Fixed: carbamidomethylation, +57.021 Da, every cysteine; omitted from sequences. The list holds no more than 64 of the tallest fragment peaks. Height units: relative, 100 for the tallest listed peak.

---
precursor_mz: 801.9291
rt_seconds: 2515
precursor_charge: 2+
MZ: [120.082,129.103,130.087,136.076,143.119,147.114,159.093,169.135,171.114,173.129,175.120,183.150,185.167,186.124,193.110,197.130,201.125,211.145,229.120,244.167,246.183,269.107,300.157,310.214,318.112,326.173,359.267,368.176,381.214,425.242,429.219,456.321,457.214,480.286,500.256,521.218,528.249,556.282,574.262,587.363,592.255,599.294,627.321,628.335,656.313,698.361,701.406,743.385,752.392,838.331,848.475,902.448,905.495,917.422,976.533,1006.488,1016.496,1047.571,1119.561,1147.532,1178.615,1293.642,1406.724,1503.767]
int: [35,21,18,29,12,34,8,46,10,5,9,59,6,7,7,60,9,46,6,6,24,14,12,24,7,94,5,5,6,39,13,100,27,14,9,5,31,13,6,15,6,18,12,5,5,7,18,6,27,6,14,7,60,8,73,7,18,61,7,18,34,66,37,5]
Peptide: VPLDMAAGFNMPLVK
Match probability: 0.99
Alternatives: none in contention
Mods: none
Calculated mass: 1601.8310 Da
Matched intensity: 83%
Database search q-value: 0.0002
Protein match: Lipid-binding serum glycoprotein N-terminal domain-containing protein (LOC106782421, A0A9L0RED1)
Protein positions: 111-125
Observed mass: 1601.844 Da
Residues whose order the peaks leave open: none
Explained peaks: 120.082 [immonium F] | 129.103 [y1-H2O+] | 130.087 [y1-NH3+] | 147.114 [y1+] | 169.135 [a2+] | 183.150 [int(PL-CO)] | 197.130 [b2+] | 201.125 [int(LD-CO)] | 211.145 [int(PL)] | 229.120 [int(LD)] | 246.183 [y2+] | 310.214 [b3+] | 318.112 [int(DMA)] | 326.173 [int(PLD)] | 359.267 [y3+] | 425.242 [b4+] | 456.321 [y4+] | 457.214 [int(PLDM)] | 528.249 [int(PLDMA)] | 556.282 [b5+] | 587.363 [y5+] | 627.321 [b6+] | 698.361 [b7+] | 701.406 [y6+] | 743.385 [y14-H2O++] | 752.392 [y14++] | 848.475 [y7+] | 902.448 [b9+] | 905.495 [y8+] | 976.533 [y9+] | 1016.496 [b10+] | 1047.571 [y10+] | 1147.532 [b11+] | 1178.615 [y11+] | 1293.642 [y12+] | 1406.724 [y13+] | 1503.767 [y14+]

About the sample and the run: The sample originates from Equus caballus. Sample conditions: material: airway mucus from bronchoalveolar lavage fluid; extract: Alcian Blue precipitated mucus pellet, FASP tryptic digest. Proteins were subjected to digestion with trypsin. These are HCD spectra acquired on Q Exactive HF.